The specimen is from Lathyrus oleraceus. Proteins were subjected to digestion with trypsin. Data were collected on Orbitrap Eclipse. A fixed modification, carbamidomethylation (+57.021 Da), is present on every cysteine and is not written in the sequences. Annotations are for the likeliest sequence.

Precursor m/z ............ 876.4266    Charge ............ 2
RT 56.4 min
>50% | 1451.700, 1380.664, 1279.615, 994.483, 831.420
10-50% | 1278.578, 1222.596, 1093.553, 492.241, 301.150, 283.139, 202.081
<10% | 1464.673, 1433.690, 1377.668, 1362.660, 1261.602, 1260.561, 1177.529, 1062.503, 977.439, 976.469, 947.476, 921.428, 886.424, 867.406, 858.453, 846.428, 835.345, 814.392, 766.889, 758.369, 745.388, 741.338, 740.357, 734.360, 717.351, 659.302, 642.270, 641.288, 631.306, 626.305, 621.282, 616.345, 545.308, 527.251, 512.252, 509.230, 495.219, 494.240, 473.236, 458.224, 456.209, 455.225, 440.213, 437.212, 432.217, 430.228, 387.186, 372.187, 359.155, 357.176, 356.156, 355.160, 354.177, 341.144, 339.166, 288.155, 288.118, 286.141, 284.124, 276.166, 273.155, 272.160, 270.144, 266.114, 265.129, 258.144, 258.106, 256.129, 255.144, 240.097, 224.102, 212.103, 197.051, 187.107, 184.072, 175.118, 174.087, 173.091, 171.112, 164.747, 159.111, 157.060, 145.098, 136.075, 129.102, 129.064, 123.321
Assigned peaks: 175.118 y1, 276.166 y2, 492.241 y4, 621.282 y5, 734.360 y6, 831.420 y7, 994.483 y8, 1093.553 y9, 1222.596 y10, 1279.615 y11, 1380.664 y12, 1451.700 y13, 202.081 b2, 301.150 b3, 372.187 b4, 473.236 b5, 659.302 b7, 758.369 b8, 921.428 b9, 814.392 y7-NH3, 976.469 y8-H2O, 1261.602 y11-H2O, 631.306 y11-H2O^2, 1362.660 y12-H2O, 1433.690 y13-H2O, 766.889 y14-H2O^2, 184.072 b2-H2O, 283.139 b3-H2O, 284.124 b3-NH3, 354.177 b4-H2O, 355.160 b4-NH3, 455.225 b5-H2O, 456.209 b5-NH3, 641.288 b7-H2O, 642.270 b7-NH3, 740.357 b8-H2O, 741.338 b8-NH3, 174.087 a2, 273.155 a3, 145.098 internal AT-CO, 171.112 internal VA, 173.091 internal AT, 258.144 internal SVA, 272.160 internal VAT, 286.141 internal GEV, 288.118 internal TGE, 359.155 internal ATGE, 387.186 internal TGEV, 136.075 immonium Y
Putative peptide: NSVATGEVYPLESETR
Reliability: 99%
Competing matches: none close
PTMs: none; Monoisotopic mass: 1750.8374 Da; Precursor error: +0.7 ppm; Explained intensity: 78%; Bond coverage: 13 of 15; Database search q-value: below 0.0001; Protein match: 3-isopropylmalate dehydratase (KIW84_077062, A0A9D5A355); Protein positions: 174-189; Organism: Pisum sativum; Measured neutral mass: 1750.839 Da; Residues whose order the peaks leave open: N1-S2, S13-E14
Likely interfering peptide: SVTSVTDDTTEALQER, charge 2, m/z 876.42; its peaks: 187.107 b2, 288.155 b3, 432.217 y3, 745.388 y6, 846.428 y7, 947.476 y8, 1062.503 y9, 1177.529 y10, 1278.578 y11, 1464.673 y13